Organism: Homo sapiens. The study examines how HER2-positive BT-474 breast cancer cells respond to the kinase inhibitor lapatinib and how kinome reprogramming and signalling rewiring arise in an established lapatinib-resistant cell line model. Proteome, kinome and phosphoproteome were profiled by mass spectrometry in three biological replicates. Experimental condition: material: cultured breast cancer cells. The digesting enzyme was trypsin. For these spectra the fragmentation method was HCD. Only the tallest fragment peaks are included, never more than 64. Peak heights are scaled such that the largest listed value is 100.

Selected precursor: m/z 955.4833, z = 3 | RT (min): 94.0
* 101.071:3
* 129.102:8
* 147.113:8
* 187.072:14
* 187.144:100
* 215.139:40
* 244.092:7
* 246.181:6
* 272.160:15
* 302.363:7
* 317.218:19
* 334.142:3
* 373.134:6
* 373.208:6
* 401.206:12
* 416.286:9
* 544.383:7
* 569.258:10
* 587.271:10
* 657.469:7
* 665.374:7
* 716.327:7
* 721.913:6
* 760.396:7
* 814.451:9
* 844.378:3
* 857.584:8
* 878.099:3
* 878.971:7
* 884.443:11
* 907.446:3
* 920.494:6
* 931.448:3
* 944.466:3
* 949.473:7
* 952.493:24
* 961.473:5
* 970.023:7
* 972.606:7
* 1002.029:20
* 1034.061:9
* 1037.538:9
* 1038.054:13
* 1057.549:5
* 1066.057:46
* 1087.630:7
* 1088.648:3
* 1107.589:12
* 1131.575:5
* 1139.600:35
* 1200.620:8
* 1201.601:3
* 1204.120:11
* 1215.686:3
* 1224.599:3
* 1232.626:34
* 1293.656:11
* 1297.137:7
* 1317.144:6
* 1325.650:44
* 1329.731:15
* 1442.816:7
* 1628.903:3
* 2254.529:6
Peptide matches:
1) TLGEGEFGAVM(+15.99)EGQLNQDDSILKVAVK: high
Chemical formula: C123H202N32O44S
Precursor error: +0.3 ppm
Matched intensity: 90%
Bonds covered: 23 of 26
Observed mass: 2863.428 Da
Fragment matches: a2 at 187.144; y20^2 at 1066.057; y25^2 at 1325.650; b2 at 215.139; y21^2 at 1139.600; y23^2 at 1232.626; y17^2 at 952.493; y18^2 at 1002.029; y3 at 317.218; y12 at 1329.731; b3 at 272.160; internal GE at 187.072; b4 at 401.206; y21-64^2 at 1107.589; y25-64^2 at 1293.656; y22^2 at 1204.120; b6-18 at 569.258; b6 at 587.271; y19^2 at 1037.538; y20-64^2 at 1034.061; y4 at 416.286; y15^2 at 814.451; y8 at 857.584; y1-18 at 129.102; y1 at 147.113; y23-64^2 at 1200.620; y10 at 1087.630; y6 at 657.469; y9 at 972.606; y12^2 at 665.374; y16^2 at 878.971; y5 at 544.383; prec-18^3 at 949.473; y13 at 1442.816; internal QD at 244.092; y18-64^2 at 970.023; y24^2 at 1297.137; b7-18 at 716.327; y17-64^2 at 920.494; y25-17^2 at 1317.144; y2 at 246.181; internal GEGE at 373.134; a4 at 373.208; y13^2 at 721.913; b10 at 961.473; y20-17^2 at 1057.549; internal GEF at 334.142; y11 at 1215.686; b9-18 at 844.378; immonium Q at 101.071